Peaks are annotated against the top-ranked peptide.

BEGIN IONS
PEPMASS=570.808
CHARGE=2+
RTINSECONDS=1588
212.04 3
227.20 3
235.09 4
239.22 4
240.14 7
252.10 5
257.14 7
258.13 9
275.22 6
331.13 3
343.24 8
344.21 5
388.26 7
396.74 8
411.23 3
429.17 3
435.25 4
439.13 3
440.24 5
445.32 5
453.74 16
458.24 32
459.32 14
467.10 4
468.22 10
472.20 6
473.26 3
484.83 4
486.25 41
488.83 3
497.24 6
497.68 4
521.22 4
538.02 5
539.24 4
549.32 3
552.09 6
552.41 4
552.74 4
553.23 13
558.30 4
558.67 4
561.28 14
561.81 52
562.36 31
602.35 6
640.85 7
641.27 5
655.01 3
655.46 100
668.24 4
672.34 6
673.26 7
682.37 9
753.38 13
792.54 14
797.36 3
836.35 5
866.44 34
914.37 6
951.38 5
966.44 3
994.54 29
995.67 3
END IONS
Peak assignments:
235.09,b2
257.14,y2-H2O
258.13,y2-NH3
275.22,y2
331.13,b3-H2O
388.26,y3
396.74,y7++
453.74,y8++
458.24,a4
459.32,y4
468.22,b4-H2O
486.25,b4
558.30,y5
561.81,precursor-H2O++
655.46,y6
682.37,b6
753.38,b7
792.54,y7
866.44,b8
994.54,b9
995.67,b9 M+1
ID: FSNHPVAIQK (very strong, 99%)
Modified residues: none; Share of listed intensity explained: 63%; Protein match: AP-1 complex subunit gamma (AB1Y20_000295, A0AB34K4Y2); Protein positions: 535-544

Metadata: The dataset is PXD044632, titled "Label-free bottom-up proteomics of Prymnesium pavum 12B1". The sample under study is from Prymnesium parvum. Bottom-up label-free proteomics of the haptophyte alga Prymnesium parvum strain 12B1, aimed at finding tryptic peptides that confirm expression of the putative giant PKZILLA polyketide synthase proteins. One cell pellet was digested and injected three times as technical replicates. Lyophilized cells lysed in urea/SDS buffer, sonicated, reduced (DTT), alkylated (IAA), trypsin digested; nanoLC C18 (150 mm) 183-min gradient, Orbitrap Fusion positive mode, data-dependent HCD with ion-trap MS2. Digestion of the proteins employed trypsin. The measurements used Orbitrap Fusion as the mass spectrometer and CID for fragmentation. Fragments were measured at unit resolution, so match them within 0.5 m/z.